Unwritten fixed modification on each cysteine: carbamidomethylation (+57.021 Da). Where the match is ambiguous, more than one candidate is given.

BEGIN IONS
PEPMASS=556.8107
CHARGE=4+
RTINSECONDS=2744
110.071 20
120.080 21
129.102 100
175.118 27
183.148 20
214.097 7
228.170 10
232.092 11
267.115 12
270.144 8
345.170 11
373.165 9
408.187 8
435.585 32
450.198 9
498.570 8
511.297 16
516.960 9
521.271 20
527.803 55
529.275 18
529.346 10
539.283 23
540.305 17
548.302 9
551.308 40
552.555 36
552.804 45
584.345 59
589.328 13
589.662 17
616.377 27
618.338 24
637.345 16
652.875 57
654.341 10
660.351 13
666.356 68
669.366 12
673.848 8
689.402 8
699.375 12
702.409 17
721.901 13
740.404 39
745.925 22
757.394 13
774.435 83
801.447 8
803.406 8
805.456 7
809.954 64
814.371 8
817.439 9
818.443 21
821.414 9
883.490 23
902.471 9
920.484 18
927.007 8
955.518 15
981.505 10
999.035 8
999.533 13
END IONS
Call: KVSGSFAGSVHITLTPVRPDR
Assignment confidence: very high
Other contenders: none
Calculated mass: 2223.2124 Da | Cleavages seen: 13 of 20 | From protein: MICAL-like protein 2 (MICALL2, Q8IY33) | Organism: Homo sapiens | Precursor neutral mass: 2223.214 Da
Labelled peaks: 110.071 Imm-H, 120.080 Imm-F, 175.118 y1, 228.170 b2, 232.092 int. SGS, 435.585 y11³⁺, 527.803 y9²⁺, 529.275 b11²⁺, 540.305 y15³⁺, 552.555 parent-NH3⁴⁺, 552.804 parent-NH3⁴⁺+i, 584.345 y10²⁺, 589.328 y16³⁺, 589.662 y16³⁺+i, 618.338 y17³⁺, 637.345 y18³⁺, 652.875 y11²⁺, 666.356 y19³⁺, 699.375 y20³⁺, 702.409 y12²⁺, 745.925 y13²⁺, 774.435 y14²⁺, 801.447 y15-NH3²⁺, 803.406 b9-H2O, 809.954 y15²⁺, 821.414 b9, 883.490 y16²⁺, 902.471 b10-H2O, 920.484 b10, 927.007 y17²⁺, 955.518 y18²⁺, 999.035 y19²⁺, 999.533 y19²⁺+i

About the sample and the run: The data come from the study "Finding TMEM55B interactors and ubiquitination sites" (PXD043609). The sample was prepared from Homo sapiens. Sample conditions: strain: U2OS; material: cells; genotype: overexpression of TMEM55B-GFP; extract: GFP immunoprecipitation, gel bands. Enzyme used for proteolysis: trypsin. Run on Orbitrap Fusion Lumos, fragmented with HCD.